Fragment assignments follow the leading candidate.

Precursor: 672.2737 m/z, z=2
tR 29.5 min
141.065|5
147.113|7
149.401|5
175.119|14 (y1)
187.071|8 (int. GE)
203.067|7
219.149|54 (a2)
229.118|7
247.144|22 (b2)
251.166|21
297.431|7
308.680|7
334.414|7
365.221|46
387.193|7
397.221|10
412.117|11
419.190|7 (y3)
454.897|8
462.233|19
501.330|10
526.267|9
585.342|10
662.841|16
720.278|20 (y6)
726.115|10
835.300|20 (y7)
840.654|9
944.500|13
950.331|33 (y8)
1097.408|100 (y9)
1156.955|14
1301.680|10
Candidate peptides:
1) FVFDDGEDEDR (confidence 99%)
Modified residues: none
Calculated monoisotopic mass: 1342.5313 Da
Error: +1.1 ppm

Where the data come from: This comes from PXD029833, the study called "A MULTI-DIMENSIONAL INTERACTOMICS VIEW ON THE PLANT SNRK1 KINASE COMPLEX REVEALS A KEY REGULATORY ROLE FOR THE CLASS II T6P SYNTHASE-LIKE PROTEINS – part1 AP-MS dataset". The sample comes from Arabidopsis thaliana. Cleavage enzyme: trypsin.